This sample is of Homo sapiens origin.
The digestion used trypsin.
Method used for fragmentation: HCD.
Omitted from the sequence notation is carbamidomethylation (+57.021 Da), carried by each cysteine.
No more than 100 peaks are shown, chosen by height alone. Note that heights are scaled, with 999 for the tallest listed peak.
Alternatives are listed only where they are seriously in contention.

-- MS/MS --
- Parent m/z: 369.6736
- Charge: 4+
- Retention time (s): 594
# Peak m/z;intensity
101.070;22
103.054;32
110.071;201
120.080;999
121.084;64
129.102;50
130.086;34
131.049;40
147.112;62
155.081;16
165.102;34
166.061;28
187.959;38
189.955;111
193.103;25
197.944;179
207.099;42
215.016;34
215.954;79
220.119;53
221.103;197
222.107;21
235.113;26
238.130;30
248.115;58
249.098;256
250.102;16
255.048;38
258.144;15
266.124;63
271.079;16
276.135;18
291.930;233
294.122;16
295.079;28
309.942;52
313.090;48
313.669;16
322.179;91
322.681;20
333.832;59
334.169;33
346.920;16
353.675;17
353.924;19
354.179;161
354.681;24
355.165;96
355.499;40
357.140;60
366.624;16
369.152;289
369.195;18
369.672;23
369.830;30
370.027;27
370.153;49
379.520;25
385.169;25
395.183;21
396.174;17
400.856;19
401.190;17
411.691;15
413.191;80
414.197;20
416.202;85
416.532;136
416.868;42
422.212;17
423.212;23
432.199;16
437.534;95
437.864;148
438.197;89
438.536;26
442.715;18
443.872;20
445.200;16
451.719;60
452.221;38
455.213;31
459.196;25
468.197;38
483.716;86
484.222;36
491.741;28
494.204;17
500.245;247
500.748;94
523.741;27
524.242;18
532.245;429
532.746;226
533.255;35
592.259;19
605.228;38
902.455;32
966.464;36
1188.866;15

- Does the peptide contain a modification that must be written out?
  Yes - oxidation on M8.

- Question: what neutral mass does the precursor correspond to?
  1474.665 Da [(m/z − 1.00728) × 4].

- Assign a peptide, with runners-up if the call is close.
  FQHPGSDM(ox)RQEK
Conf.: high

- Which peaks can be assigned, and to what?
  imm(Q) (101.070), imm(H) (110.071), imm(F) (120.080), imm(F) isotope (121.084), y(1)-H2O (129.102), y(1)-NH3 (130.086), y(1) (147.112), internal PG (155.081), b(3)++ (207.099), internal QH-CO (238.130), y(2)-H2O (258.144), internal QH (266.124), b(2) (276.135), y(5)-CH4SO++ (322.179), y(5)-CH4SO++ isotope (322.681), precursor-CH4SO++++ (353.675), precursor-CH4SO++++ isotope (353.924), y(5)++ (354.179), y(5)++ isotope (354.681), y(9)+++ (355.165), y(9)+++ isotope (355.499), internal PGSD (357.140), precursor++++ (369.672), b(7)++ (385.169), b(3)-H2O (395.183), y(10)+++ (400.856), y(10)+++ isotope (401.190), y(6)++ (411.691), b(3) (413.191), b(3) isotope (414.197), y(7)-CH4SO++ (423.212), internal M(ox)RQ (432.199), y(8)-CH4SO++ (451.719), y(8)-CH4SO++ isotope (452.221), y(7)++ (455.213), y(8)++ (483.716), y(8)++ isotope (484.222), y(9)-CH4SO++ (500.245), y(9)-CH4SO++ isotope (500.748), y(9)++ (532.245), y(9)++ isotope (532.746)